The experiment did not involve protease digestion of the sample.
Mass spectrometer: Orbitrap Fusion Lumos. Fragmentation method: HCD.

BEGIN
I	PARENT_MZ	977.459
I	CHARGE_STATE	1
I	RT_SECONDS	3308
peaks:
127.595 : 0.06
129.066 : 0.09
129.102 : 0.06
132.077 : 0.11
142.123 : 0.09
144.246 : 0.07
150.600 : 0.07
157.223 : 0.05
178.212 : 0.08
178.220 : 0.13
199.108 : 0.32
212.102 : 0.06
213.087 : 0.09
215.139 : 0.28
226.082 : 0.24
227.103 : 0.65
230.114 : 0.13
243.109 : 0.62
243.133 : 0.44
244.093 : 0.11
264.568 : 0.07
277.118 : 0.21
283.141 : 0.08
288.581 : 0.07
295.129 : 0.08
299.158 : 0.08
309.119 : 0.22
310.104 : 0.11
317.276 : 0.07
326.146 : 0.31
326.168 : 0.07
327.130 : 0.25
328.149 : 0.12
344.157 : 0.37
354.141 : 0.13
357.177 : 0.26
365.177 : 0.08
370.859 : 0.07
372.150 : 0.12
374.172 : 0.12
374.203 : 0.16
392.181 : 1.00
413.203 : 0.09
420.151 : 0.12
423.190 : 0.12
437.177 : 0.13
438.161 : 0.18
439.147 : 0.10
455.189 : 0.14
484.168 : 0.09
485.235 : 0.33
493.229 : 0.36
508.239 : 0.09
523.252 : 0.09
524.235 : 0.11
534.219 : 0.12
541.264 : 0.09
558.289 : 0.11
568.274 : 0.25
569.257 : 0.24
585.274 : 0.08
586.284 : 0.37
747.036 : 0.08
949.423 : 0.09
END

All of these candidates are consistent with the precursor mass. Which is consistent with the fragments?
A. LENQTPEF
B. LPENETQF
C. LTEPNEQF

A. The b and y ion matches total 7 for A, 1 for B and 2 for C.

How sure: very high, 99%
Peak identities: a2 215.139, b2 243.133, y2-H2O 277.118, y2 295.129, int. NQT-H2O 326.146, int. TPE 328.149, int. NQT 344.157, int. ENQ-H2O 354.141, b3 357.177, int. ENQ 372.150, y3-H2O 374.172, y3 392.181, b4 485.235, y4 493.229, a5 558.289, b5-H2O 568.274, b5-NH3 569.257, b5 586.284